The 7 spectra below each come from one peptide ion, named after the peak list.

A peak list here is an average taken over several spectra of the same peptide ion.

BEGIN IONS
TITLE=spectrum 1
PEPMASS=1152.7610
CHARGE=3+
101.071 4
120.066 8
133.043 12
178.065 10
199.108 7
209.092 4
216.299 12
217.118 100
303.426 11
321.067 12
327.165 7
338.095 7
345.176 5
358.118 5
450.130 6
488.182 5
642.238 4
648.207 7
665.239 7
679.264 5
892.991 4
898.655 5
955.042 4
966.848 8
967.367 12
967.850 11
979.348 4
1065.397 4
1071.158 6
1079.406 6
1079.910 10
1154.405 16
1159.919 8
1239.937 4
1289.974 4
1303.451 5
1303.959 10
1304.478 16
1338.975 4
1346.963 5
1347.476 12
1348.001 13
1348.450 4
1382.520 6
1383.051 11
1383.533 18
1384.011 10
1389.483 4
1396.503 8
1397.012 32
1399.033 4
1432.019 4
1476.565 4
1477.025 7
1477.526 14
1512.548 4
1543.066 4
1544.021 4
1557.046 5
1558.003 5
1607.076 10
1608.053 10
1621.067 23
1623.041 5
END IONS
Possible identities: {"TTC(cam)C(cam)RPSC(cam)C(cam)VSSC(cam)C(cam)RPQC(cam)C(cam)QSVC(cam)C(cam)QPT": "90%"}
Calculated mass: 3455.2613 Da
Ions assigned: y2 217.12, b20++ 2nd isotope 1304.48, immonium C(cam) 133.04, b21++ isotope 1347.48, b17++ isotope 1079.91, b20++ isotope 1303.96, b15++ 966.85, b22++ 1396.50, y1 120.07, y5-NH3 648.21, y2-H2O 199.11, y3-H2O 327.17, y5 665.24, b17++ 1079.41, b21++ 1346.96, b5 679.26, y3 345.18, b20++ 1303.45, y4-NH3 488.18, y22++ 1389.48, immonium Q 101.07, b23++ 1476.57

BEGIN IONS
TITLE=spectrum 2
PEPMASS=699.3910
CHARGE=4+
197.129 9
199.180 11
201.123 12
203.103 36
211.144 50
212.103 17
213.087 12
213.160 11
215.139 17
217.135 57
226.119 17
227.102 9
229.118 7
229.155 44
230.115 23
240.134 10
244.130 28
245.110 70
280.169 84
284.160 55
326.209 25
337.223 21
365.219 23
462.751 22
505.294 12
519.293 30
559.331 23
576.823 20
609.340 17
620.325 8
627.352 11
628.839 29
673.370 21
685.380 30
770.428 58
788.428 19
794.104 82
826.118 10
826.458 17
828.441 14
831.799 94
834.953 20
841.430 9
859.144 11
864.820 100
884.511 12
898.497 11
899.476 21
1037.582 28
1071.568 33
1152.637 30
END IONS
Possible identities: {"TTVIALREIEEGLINNQILDVRER": "90%"}
Calculated mass: 2793.5349 Da
Species: Escherichia coli
Ions assigned: y22+++ 864.82, y21+++ 831.80, y4++ 280.17, y20+++ 794.10, y13++ 770.43, b3-H2O 284.16, b2 203.10, y11++ 685.38, y10++ 628.84, y4 559.33, y15++ 899.48, y14++ 834.95, internal TV 201.12, y23+++ 898.50, internal VI 213.16, y10-NH3++ 620.33, internal LD 229.12

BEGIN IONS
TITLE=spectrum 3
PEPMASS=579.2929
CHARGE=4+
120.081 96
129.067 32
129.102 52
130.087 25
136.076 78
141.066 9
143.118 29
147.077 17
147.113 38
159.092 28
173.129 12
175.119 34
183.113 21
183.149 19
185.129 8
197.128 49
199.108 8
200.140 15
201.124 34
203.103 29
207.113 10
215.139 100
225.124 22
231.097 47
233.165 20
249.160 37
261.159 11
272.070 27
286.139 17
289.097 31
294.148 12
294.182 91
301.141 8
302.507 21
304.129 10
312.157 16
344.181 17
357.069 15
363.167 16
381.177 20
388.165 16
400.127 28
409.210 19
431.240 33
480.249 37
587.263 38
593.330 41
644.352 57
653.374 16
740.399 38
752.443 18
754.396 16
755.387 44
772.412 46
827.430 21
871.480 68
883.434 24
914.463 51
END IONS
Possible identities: {"TELENLGAVEC(cam)QVVQGGVHFK": "90%"}
Calculated mass: 2313.1423 Da
Species: Escherichia coli
Ions assigned: immonium F 120.08, y2 294.18, y8 871.48, y6 644.35, y1-H2O 129.10, b2 231.10, y7 772.41, y7-NH3 755.39, b5 587.26, y1 147.11, y3 431.24, a2 203.10, y1-NH3 130.09, b3 344.18, internal C(cam)QV 388.17

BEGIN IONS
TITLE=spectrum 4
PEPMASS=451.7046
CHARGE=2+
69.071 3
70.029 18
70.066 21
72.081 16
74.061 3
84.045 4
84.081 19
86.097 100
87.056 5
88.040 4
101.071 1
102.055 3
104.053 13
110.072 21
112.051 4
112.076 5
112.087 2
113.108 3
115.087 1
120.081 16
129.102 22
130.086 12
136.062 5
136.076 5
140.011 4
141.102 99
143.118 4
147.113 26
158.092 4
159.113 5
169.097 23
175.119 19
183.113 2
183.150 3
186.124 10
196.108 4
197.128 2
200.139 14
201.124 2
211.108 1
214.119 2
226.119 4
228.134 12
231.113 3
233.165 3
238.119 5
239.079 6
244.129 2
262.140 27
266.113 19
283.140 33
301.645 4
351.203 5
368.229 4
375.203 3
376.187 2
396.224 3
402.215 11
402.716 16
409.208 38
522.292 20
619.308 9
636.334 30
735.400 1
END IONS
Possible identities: {"S(ph)VNIFDK": "99%"}
Calculated mass: 901.3946 Da
Species: Escherichia coli
Ions assigned: immonium L/I 86.10, y3 409.21, b3-H3PO4 283.14, y5 636.33, y2 262.14, y1 147.11, b2-H3PO4 169.10, y1-H2O 129.10, y4 522.29, immonium K-NH3 84.08, immonium V 72.08, precursor-H3PO4++ 402.72, immonium F 120.08, internal NI-CO 200.14, y1-NH3 130.09, internal NI 228.13, internal VN-CO 186.12, y5-NH3 619.31, a2 239.08, immonium N 87.06, immonium D 88.04, a1 140.01, internal NIF 375.20, b4-H3PO4 396.22, internal VN 214.12, internal IFD 376.19, y2-H2O 244.13, y6 735.40

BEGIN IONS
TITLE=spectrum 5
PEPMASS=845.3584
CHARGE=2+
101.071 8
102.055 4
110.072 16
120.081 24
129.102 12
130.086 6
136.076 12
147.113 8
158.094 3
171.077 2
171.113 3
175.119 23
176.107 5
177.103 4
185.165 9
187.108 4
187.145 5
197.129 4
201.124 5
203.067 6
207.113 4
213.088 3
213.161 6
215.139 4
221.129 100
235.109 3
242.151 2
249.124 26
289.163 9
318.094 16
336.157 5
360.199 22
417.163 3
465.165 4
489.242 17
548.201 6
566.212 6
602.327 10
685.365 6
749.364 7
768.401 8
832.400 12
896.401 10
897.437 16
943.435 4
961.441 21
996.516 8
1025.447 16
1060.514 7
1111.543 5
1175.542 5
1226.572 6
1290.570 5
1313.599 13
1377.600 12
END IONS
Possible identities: {"TFSDDVEM(ox)M(ox)LEANR": "99%"}
Calculated mass: 1688.7022 Da
Species: Escherichia coli
Ions assigned: a2 221.13, b2 249.12, immonium F 120.08, y1 175.12, y3 360.20, y8-CH4SO 961.44, y4 489.24, y8 1025.45, internal SDD 318.09, y12-CH4SO 1377.60, y7-CH4SO 832.40, y5 602.33, y7 896.40, y2 289.16, y6 749.36, y9-CH4SO 1060.51, y6-CH4SO 685.37, b5-H2O 548.20, internal SD 203.07, b5 566.21, y10-CH4SO 1175.54, y11-CH4SO 1290.57, b3 336.16, immonium E 102.06, internal FS-CO 207.11, internal FSDD 465.17, internal FS 235.11, y1-NH3 158.09, internal SDDV 417.16

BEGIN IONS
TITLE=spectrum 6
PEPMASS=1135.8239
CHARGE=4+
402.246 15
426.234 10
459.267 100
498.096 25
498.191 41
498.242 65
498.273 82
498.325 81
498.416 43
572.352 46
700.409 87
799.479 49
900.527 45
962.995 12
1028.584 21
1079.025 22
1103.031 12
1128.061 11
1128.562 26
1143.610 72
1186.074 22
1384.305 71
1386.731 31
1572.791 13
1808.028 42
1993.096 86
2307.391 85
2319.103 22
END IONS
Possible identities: {"TAALAETTPTTVNGGTVHFKGEVVNAAC(cam)AVDAGSVDQTVQLGQVR": "90%"}
Calculated mass: 4539.2664 Da
Ions assigned: y4 459.27, y6 700.41, y10 1143.61, y7 799.48, y5 572.35, y8 900.53, y13 1386.73, y33+++ 1128.56, y9 1028.58, y3 402.25, y15 1572.79

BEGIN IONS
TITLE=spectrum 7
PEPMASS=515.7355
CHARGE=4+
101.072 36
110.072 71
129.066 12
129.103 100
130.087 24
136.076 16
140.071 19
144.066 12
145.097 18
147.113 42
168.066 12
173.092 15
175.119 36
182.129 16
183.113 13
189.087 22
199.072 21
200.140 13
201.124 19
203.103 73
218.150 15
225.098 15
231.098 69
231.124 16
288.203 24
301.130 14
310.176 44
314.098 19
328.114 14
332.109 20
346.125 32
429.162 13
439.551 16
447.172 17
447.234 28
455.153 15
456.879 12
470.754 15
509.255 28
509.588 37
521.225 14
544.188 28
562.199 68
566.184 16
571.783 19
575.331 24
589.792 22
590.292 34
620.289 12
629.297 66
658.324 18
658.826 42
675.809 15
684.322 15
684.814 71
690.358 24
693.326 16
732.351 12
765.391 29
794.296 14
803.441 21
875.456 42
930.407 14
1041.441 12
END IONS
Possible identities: {"TEDTDLQDDSHIDKHYK": "99%"}
Calculated mass: 2058.9130 Da
Species: Escherichia coli
Ions assigned: y1-H2O 129.10, a2 203.10, y11-NH3++ 684.81, immonium H 110.07, b2 231.10, b5 562.20, y10++ 629.30, y2 310.18, y1 147.11, immonium Q 101.07, b3 346.13, b5-H2O 544.19, y3 447.23, y1-NH3 130.09, y5 690.36, y4 575.33, y6 803.44, internal DTD 332.11, y9++ 571.78, internal DTD-H2O 314.10, b4 447.17, immonium Y 136.08, y11++ 693.33, y11-H2O++ 684.32, internal SH 225.10, y7++ 470.75, internal DDSH 455.15, internal HY 301.13, b3-H2O 328.11, b4-H2O 429.16, y10-H2O++ 620.29

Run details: In terms of species, the sample is from Escherichia coli. Fragmentation: HCD.